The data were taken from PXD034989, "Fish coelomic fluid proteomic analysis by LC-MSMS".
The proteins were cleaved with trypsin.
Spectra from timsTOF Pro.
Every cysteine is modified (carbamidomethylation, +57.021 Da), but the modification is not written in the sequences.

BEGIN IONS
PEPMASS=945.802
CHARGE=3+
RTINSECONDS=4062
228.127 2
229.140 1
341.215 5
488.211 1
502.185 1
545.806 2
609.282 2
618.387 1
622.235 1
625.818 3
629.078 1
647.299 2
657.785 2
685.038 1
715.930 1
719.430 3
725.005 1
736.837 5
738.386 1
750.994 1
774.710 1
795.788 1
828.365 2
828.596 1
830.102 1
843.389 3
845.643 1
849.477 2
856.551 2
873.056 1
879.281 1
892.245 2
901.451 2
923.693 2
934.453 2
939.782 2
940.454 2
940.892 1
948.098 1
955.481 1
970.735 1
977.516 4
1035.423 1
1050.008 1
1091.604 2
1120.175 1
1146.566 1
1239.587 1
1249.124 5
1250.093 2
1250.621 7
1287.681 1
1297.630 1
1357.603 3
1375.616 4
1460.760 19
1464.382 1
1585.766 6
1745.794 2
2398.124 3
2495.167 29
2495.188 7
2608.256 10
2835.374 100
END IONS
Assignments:
b3	341.215
y9²⁺	545.806
y5	618.387
y10²⁺	625.818
y6	719.430
b13²⁺	736.837
b6	738.386
b7	901.451
precursor-H2O³⁺	939.782
b8-NH3	955.481
y8	977.516
y21-NH3²⁺	1239.587
y10	1250.621
b12-H2O	1357.603
b12	1375.616
y12	1460.760
b14	1585.766
b15	1745.794
y20	2398.124
y21	2495.167
y22	2608.256
precursor	2835.374
Rank 1: NILPYHYASDSNPLCLEETTEIKK
Confidence: almost certain
Modified residues: only the fixed ones
Matched intensity: 75%
Measured neutral mass: 2834.384 Da
Residues whose order the peaks leave open: N1-I2, Y5-H6, A8-N12, T20-K24